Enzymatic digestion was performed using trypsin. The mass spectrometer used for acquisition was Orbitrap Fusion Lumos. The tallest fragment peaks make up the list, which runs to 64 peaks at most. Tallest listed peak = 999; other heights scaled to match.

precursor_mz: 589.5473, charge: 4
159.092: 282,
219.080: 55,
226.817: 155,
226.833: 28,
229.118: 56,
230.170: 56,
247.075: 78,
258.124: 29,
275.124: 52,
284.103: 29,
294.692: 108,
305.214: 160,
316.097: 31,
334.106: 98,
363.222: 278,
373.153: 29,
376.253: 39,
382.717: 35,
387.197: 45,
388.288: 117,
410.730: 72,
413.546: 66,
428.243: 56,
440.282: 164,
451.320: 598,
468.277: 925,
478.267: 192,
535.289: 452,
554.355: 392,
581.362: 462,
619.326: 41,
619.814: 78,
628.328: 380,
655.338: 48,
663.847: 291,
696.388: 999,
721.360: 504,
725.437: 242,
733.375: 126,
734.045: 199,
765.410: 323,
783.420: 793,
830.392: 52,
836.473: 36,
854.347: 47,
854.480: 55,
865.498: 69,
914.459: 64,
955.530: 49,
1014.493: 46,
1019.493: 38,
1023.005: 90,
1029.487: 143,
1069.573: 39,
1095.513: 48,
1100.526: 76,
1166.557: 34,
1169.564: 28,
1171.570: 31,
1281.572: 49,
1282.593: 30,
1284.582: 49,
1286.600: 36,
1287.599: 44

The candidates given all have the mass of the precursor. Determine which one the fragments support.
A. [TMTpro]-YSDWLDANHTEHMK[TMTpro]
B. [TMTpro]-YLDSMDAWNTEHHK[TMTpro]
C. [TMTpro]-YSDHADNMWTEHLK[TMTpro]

Chosen: B ([TMTpro]-YLDSMDAWNTEHHK[TMTpro]). b and y ions matched to peaks: 2 for A, 21 for B and 2 for C.

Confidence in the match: firm, 99%
Annotation: W immonium (159.092), int(SM) (219.080), int(LD) (229.118), int(MD) (247.075), int(AW) (258.124), int(HH) (275.124), y2++ (294.692), whole tag (305.214), int(DSM-H2O) (316.097), int(DSM) (334.106), y3++ (363.222), int(DAW) (373.153), a1+ (440.282), y1+ (451.320), b1+ (468.277), y5++ (478.267), y6++ (535.289), b2+ (581.362), y7-H2O++ (619.326), y7-NH3++ (619.814), y7++ (628.328), y8-NH3++ (655.338), y8++ (663.847), b3+ (696.388), y9++ (721.360), y3+ (725.437), b4-H2O+ (765.410), b4+ (783.420), y11++ (830.392), y4-H2O+ (836.473), y4+ (854.480), b5+ (914.459), y5+ (955.530), b6+ (1029.487), y6+ (1069.573), b7+ (1100.526), b8+ (1286.600), b8+ isotope (1287.599)